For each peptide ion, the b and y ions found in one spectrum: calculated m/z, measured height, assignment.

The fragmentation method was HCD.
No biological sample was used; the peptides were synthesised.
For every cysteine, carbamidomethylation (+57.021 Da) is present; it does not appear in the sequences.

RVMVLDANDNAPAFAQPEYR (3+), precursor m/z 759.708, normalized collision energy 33
175.119 14 y1
256.177 2 b2
282.642 3 y4++
338.182 21 y2
387.217 14 b3
486.286 30 b4
507.755 8 b9++
539.769 21 y9++
564.278 60 y4
564.777 3 b10++
599.370 23 b5
600.296 41 b11++
692.336 20 y5
714.397 44 b6
763.373 36 y6
785.434 20 b7
899.477 11 b8
910.442 39 y7
981.479 27 y8
1014.504 29 b9
1078.532 100 y9
1128.547 17 b10
1149.569 4 y10
1199.584 28 b11
1263.612 3 y11

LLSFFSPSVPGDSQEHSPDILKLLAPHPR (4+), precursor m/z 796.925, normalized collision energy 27
175.119 6 y1
227.175 57 b2
272.172 9 y2
314.207 25 b3
461.276 7 b4
506.283 18 y4
577.320 11 y5
579.380 5 y10++
608.344 7 b5
690.405 16 y6
695.376 12 b6
736.390 61 y20+++
769.413 29 y21+++
792.429 26 b7
798.424 85 y22+++
803.489 14 y7
830.775 100 y23+++
859.786 56 y24+++
908.808 16 y25+++
957.831 7 y26+++
969.531 9 y17++
986.842 17 y27+++
1104.082 87 y20++
1245.659 12 y23++

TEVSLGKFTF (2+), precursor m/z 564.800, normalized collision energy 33
166.086 50 y1
231.098 100 b2
267.134 11 y2
330.166 8 b3
414.202 3 y3
417.198 3 b4
542.297 7 y4
599.319 23 y5
712.403 10 y6
715.398 4 b7
799.435 26 y7
862.467 4 b8
898.503 22 y8
963.515 6 b9

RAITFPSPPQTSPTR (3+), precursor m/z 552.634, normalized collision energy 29
175.119 6 y1
341.230 2 b3
343.703 2 b6++
345.182 1 y6++
373.219 4 y3
387.219 4 b7++
393.709 14 y7++
435.745 2 b8++
442.235 100 y8++
460.251 4 y4
484.272 1 b9++
534.278 4 y10++
548.301 1 b10++
561.299 10 y5
589.346 33 b5
642.341 1 b12++
658.336 3 y12++
689.358 7 y6
714.878 3 y13++
750.396 3 y14++
773.430 48 b7
786.410 43 y7
883.463 15 y8
970.495 3 y9

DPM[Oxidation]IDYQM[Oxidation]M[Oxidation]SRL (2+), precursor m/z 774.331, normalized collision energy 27
213.087 13 b2
288.203 14 y2
360.122 100 b3
375.235 17 y3
399.186 1 y6++
473.206 57 b4
480.717 2 y7++
522.270 16 y4
538.231 2 y8++
588.233 36 b5
594.773 2 y9++
668.291 20 y10++
669.306 29 y5
708.783 13 b11++
716.817 63 y11++
751.297 15 b6
797.364 33 y6
879.355 7 b7
960.428 42 y7
1026.391 3 b8
1075.455 100 y8
1173.426 2 b9
1188.539 41 y9
1260.458 1 b10
1335.574 9 y10

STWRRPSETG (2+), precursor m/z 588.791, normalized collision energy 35
177.087 100 y2
189.087 54 b2
306.130 4 y3
344.188 27 b5++
393.162 7 y4
401.712 12 y7++
436.230 9 b7++
490.214 46 y5
494.752 28 y8++
500.752 61 b8++
531.267 19 b4
545.275 15 y9++
551.275 17 b9++
646.315 57 y6
687.369 19 b5

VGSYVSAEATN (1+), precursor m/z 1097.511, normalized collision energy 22
234.108 5 y2
244.129 1 b3
305.146 5 y3
407.193 15 b4
434.188 6 y4
505.225 13 y5
506.261 21 b5
592.257 59 y6
593.293 11 b6
664.330 41 b7
691.326 21 y7
793.373 75 b8
854.389 6 y8
864.410 100 b9
941.421 6 y9
965.457 70 b10

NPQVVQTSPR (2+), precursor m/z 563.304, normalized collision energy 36
175.119 5 y1
212.103 7 b2
272.172 12 y2
294.659 1 y5++
340.162 25 b3
344.193 1 y6++
359.204 13 y3
439.230 6 b4
457.756 1 y8++
460.251 29 y4
506.283 11 y9++
588.310 57 y5
687.378 100 y6
786.447 94 y7
914.505 28 y8
1011.558 2 y9